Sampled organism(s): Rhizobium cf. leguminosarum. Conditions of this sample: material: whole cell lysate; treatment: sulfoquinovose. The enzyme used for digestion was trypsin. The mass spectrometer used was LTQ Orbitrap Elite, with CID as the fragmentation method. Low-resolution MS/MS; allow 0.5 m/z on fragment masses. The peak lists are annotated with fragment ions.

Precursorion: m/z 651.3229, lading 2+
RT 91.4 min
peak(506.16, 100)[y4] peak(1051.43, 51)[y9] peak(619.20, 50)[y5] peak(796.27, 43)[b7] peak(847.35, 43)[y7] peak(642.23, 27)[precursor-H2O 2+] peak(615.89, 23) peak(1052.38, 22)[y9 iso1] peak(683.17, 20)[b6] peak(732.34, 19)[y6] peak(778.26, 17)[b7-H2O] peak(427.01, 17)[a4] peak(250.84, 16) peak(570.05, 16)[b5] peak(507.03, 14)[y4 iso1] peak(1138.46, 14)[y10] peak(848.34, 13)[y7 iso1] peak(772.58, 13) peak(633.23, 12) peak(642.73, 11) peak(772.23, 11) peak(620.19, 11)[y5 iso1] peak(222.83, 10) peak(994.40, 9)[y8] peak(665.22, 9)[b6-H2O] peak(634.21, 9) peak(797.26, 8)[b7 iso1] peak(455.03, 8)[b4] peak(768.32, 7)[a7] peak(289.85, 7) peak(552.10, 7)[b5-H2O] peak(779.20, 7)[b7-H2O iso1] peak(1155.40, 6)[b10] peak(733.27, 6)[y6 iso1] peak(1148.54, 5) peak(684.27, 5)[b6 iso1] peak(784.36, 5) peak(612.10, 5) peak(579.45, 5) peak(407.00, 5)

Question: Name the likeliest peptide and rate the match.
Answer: YSGFDILPFDK (99%)

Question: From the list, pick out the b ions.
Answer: b4, b5, b6, b7 and b10.

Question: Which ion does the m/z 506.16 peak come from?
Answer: The peak at m/z 506.16 belongs to y4, i.e. the last 4 residues (PFDK), charge 1+.

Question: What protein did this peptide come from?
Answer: Aldo/keto reductase (A4U53_02185, A0A179BT40, Rhizobium leguminosarum), residues 236 to 246; the same sequence is also encoded elsewhere (other genes: 2).